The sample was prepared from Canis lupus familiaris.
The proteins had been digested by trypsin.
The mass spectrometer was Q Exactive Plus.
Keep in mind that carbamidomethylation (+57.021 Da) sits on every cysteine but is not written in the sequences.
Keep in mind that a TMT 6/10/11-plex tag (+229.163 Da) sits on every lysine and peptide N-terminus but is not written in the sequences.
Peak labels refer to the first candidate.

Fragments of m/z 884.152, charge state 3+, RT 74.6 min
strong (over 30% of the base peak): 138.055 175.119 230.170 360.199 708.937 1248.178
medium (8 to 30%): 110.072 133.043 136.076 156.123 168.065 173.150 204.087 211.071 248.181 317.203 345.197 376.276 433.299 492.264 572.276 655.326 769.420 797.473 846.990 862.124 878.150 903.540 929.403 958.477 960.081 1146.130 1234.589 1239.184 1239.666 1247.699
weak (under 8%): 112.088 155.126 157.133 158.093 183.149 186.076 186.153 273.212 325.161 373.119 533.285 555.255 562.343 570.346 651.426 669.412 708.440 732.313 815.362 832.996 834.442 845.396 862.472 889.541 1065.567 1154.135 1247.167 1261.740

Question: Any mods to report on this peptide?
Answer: No, nothing to report.

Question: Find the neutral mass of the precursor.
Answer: 2649.434 Da; that is (m/z − 1.00728) times 3.

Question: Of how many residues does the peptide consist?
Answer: The peptide is 16 residues long.

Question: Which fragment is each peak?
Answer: {"175.119": "y1+", "360.199": "y3+", "572.276": "y5+", "732.313": "y6+", "845.396": "y7+", "958.477": "y8+", "1234.589": "y10+", "769.420": "y15+++", "345.197": "b1+", "651.426": "b5++", "708.937": "b6++", "846.990": "b8++", "903.540": "b9++", "960.081": "b10++", "1146.130": "b13++", "158.093": "y1-NH3+", "555.255": "y5-NH3+", "317.203": "a1+", "878.150": "p-H2O+++", "373.119": "int CPD", "112.088": "imm. R-NH3", "133.043": "imm. C(cam)", "230.170": "cleaved tag"}

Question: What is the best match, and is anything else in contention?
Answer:
* DLKKEDFELLCPDGQR: 0.99